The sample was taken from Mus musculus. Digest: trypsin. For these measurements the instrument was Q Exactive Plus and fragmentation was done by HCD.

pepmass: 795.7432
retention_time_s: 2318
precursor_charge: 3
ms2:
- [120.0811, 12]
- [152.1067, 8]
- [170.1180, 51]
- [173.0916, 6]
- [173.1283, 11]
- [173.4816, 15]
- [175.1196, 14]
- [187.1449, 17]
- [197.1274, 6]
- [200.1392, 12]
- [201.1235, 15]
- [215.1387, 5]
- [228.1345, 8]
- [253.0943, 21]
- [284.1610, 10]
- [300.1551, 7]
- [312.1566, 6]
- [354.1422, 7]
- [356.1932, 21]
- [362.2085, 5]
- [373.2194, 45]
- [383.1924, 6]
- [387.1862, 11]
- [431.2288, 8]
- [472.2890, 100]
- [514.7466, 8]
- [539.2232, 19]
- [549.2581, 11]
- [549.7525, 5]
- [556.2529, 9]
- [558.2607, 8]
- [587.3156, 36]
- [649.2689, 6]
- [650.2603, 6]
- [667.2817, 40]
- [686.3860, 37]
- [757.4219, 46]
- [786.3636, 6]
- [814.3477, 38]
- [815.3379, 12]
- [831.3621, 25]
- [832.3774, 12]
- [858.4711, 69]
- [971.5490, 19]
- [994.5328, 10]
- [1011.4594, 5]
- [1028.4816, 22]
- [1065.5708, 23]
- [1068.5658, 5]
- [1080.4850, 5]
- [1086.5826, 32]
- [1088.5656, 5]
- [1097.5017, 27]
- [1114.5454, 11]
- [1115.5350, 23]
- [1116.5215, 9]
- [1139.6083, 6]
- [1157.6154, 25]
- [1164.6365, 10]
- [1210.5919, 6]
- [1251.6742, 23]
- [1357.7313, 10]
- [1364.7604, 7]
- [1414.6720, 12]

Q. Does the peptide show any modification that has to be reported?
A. Yes. Modification(s): hydroxyisobutyrylation on K8.

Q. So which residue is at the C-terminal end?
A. R = arginine.

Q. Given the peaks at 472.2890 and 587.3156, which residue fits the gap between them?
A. Difference 115.0266, in line with aspartate (D) (residue mass 115.0269).

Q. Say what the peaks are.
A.
y1 +R	175.12
y3 +PT	373.22
y4 +V	472.29
y5 +D	587.32
y6 +V	686.39
y7 +A	757.42
y8 +T	858.47
y9 +L	971.55
y10 +D	1086.58
y11 +A	1157.62
y13 +SL	1357.73
b2 +DH	253.09
b3 +T	354.14
b5 +NA	539.22
b6 +Q	667.28
b7 +F	814.35
b8 +K[hydroxyisobutyryl]	1028.48
b8++	514.75
b9++ +S	558.26
b12 +LAD	1414.67
y3-NH3	356.19
y4-NH3++	228.13
y10-H2O	1068.57
y11-H2O	1139.61
b6-H2O	649.27
b6-NH3	650.26
b8-NH3	1011.46
b9-H2O	1097.50
b9-H2O++	549.26
b9-NH3++	549.75
b10-H2O	1210.59
int TA	173.09
int SL-CO	173.13
int LT-CO	187.14
int VP	197.13
int SL	201.12
int LT	215.14
int LAD	300.16
int DVP	312.16
int FK[hydroxyisobutyryl]	362.21
int SLAD	387.19
immonium F	120.08

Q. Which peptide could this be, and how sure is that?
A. DHTNAQFK[hydroxyisobutyryl]SLADLTAVDVPTR (prob. 90%)